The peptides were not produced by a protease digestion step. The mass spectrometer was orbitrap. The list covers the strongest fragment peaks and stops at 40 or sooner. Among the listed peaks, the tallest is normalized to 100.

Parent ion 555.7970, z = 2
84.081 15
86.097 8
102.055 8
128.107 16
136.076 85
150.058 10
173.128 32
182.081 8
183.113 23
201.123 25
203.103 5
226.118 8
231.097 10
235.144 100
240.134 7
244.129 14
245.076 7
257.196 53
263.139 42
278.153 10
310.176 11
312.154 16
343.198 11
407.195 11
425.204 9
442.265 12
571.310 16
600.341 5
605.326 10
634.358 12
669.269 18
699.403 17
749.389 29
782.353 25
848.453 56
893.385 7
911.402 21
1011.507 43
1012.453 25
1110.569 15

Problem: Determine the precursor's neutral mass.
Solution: The value is 1109.579 Da, the product of (m/z − 1.00728) and 2.

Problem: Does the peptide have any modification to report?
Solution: No modifications to list.

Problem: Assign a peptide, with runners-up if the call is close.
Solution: VYVDKVEKM (prob. 0.99)

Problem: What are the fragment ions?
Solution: 235.144 is a2 | 136.076 is Imm-Y | 848.453 is y7 | 1011.507 is y8 | 263.139 is b2 | 749.389 is y6 | 84.081 is Imm-K-NH3 | 244.129 is internal DK | 442.265 is internal VDKV | 634.358 is y5 | 343.198 is internal VDK | 407.195 is y3 | 605.326 is b5 | 278.153 is y2 | 150.058 is y1 | 102.055 is Imm-E